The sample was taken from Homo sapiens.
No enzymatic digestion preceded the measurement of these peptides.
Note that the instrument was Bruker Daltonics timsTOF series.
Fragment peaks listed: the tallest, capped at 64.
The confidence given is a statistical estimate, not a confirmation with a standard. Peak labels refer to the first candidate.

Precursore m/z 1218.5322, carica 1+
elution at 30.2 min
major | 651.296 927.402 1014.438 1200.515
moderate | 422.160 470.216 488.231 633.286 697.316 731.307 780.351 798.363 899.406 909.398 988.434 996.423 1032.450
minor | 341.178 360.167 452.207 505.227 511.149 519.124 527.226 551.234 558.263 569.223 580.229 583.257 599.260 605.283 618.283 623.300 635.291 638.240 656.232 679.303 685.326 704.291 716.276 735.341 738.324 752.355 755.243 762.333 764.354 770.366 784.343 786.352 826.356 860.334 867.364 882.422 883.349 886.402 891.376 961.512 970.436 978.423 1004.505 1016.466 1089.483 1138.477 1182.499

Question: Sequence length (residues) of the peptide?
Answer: Its length is 9 residues.

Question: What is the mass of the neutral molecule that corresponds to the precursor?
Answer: The neutral mass is 1217.525 Da, from (m/z − 1.00728) × 1.

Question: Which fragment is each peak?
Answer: 731.307 y5 | 860.334 y6 | 988.434 y7 | 1089.483 y8 | 488.231 b4 | 651.296 b5 | 798.363 b6 | 927.402 b7 | 1014.438 b8 | 970.436 y7-H2O | 470.216 b4-H2O | 633.286 b5-H2O | 780.351 b6-H2O | 909.398 b7-H2O | 996.423 b8-H2O | 623.300 a5 | 770.366 a6 | 899.406 a7 | 1200.515 parent-H2O | 569.223 EYFE internal

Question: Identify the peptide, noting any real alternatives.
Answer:
1) ETKEYFESW	confident